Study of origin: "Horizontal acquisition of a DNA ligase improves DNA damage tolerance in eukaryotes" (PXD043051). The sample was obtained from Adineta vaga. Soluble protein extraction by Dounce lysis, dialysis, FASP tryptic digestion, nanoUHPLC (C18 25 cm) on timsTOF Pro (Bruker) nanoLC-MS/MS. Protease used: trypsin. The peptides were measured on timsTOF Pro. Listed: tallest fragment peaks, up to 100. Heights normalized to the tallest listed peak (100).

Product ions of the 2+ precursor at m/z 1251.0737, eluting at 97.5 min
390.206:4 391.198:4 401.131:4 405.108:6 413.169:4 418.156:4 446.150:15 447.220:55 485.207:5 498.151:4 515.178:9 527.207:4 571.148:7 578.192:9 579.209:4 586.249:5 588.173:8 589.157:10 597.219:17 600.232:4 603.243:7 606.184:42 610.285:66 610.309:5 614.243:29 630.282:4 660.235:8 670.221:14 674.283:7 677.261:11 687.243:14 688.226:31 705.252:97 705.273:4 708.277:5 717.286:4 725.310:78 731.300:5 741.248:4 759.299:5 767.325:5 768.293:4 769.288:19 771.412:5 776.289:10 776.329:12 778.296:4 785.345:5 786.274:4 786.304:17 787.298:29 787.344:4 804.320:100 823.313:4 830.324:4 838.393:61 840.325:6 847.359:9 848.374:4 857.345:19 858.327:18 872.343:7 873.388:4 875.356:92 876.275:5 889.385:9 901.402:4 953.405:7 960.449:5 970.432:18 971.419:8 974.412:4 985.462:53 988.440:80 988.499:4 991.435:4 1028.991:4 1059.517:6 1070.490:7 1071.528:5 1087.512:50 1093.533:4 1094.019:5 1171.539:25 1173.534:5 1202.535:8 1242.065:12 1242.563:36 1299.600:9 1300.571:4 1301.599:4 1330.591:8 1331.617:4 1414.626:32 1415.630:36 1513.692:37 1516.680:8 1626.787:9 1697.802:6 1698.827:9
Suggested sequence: SNDEC(cam)VVALVDQWFLDYGNEK (0.99)
Mass error: +4.5 ppm; Intensity explained: 78%; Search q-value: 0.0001; Observed mass: 2500.133 Da; Order not shown by the fragments: S1-E4, G18-K21
Peak identities:
405.11: int(DEC(cam))
418.16: a4
446.15: b4
447.22: y4
578.19: a5
588.17: b5-18
589.16: b5-17
606.18: b5
610.29: y5
687.24: b6-18
688.23: b6-17
705.25: b6
708.28: y6-17
725.31: y6
776.33: a7
786.30: b7-18
787.30: b7-17
804.32: b7
838.39: y7
847.36: a8
857.35: b8-18
858.33: b8-17
875.36: b8
960.45: a9
970.43: b9-18
971.42: b9-17
985.46: y8
988.44: b9
1059.52: a10
1070.49: b10-17
1087.51: b10
1171.54: y9
1202.54: b11
1242.07: prec-18^2+
1242.56: prec-17^2+
1299.60: y10
1330.59: b12
1414.63: y11
1415.63: y11 M+1
1513.69: y12
1516.68: b13
1626.79: y13
1697.80: y14